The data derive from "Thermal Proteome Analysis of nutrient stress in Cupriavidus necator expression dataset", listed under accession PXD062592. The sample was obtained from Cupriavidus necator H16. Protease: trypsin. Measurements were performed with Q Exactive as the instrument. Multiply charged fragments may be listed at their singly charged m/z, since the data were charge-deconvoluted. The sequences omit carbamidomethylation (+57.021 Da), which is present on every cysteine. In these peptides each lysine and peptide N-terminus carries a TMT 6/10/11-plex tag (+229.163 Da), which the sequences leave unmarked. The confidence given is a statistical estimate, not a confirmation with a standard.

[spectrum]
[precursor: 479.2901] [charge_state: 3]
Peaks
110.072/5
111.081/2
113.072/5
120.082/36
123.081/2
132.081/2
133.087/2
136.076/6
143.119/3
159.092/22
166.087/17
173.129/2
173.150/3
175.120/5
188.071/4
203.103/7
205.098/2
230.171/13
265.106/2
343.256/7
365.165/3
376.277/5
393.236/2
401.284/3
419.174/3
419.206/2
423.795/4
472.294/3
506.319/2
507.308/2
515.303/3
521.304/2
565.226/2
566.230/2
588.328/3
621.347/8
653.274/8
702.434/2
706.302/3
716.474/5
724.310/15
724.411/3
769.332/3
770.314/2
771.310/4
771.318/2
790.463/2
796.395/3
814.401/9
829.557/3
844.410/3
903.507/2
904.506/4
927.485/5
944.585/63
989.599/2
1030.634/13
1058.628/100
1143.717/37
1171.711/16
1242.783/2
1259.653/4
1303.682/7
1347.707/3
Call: EKLDNLVF
ID confidence: 98%
Alternative assignments: -
Mods: only the fixed ones
Theoretical neutral mass: 1434.8488 Da
Precursor mass error: -0.2 ppm
Share of listed intensity explained: 59%
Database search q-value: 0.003
Protein match: Pyruvate dehydrogenase E1 component (pdhA, Q59097)
Location: 255-262
Stretches of unproven order: E1-K2
Annotation: 166.087 (y1 +F); 716.474 (b2 +EK); 829.557 (b3 +L); 944.585 (b4 +D); 1058.628 (b5 +N); 1171.711 (b6 +L); 521.304 (b5-NH3(2+)); 1030.634 (a5); 1143.717 (a6); 120.082 (imm F); 230.171 (tag ion)